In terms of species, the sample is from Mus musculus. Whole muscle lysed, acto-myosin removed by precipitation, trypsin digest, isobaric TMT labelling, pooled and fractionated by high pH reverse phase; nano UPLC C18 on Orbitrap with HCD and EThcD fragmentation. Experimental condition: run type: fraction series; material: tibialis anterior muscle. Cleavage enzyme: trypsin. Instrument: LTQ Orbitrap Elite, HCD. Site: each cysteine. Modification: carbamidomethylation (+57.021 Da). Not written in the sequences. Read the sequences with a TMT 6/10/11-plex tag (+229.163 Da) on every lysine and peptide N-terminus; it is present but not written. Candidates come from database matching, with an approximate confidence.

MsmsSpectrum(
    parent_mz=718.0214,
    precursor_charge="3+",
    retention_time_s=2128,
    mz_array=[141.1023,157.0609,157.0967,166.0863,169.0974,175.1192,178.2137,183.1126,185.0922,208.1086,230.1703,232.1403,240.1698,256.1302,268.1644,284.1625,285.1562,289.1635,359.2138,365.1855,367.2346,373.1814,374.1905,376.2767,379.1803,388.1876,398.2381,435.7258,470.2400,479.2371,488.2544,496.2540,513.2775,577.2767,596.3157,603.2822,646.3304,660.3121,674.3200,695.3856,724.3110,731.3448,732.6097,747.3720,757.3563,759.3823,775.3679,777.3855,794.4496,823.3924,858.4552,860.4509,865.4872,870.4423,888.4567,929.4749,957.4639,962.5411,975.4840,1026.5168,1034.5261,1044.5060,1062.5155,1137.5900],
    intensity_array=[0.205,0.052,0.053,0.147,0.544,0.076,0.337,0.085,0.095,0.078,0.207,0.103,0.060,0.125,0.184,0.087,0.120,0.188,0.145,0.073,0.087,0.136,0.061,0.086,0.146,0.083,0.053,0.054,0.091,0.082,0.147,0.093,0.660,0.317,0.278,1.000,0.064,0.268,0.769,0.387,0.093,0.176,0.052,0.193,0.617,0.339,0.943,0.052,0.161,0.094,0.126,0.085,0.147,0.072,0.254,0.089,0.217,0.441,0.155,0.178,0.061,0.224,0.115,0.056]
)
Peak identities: {"603.28": "b(3)", "775.37": "b(5)", "674.32": "b(4)", "513.28": "y(5)-CH4SO", "757.36": "b(5)-H2O", "169.10": "PA internal", "759.38": "y(7)-CH4SO", "577.28": "y(5)", "660.31": "y(6)-CH4SO", "888.46": "b(6)", "1044.51": "b(8)-H2O", "230.17": "tag ion", "141.10": "PA-CO internal", "747.37": "a(5)", "268.16": "PAV internal", "975.48": "b(7)", "488.25": "b(2)", "379.18": "y(3)", "359.21": "b(1)", "858.46": "y(8)-CH4SO", "256.13": "SPA internal", "1062.52": "b(8)", "232.14": "y(2)", "185.09": "SP internal", "724.31": "y(6)", "470.24": "b(2)-H2O", "367.23": "PAVV internal", "860.45": "a(6)", "175.12": "y(1)", "870.44": "b(6)-H2O", "1034.53": "a(8)", "157.10": "SP-CO internal"}
Plausible peptides:
1. EEDATLSSPAVVM(ox)PTM(ox)GR (confidence 0.99)
Molecular formula: C86[13C]4H151N22[15N]O33S2
Calculated monoisotopic mass: 2151.0391 Da
Backbone bonds with an ion: 13 of 17
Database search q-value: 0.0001
From protein: Methylmalonate-semialdehyde/malonate-semialdehyde dehydrogenase [acylating], mitochondrial (Aldh6a1, Q9EQ20)
Position in protein: 518-535
Neutral mass: 2151.042 Da
Order not fixed by the main ion series: P9-V12, P14-T15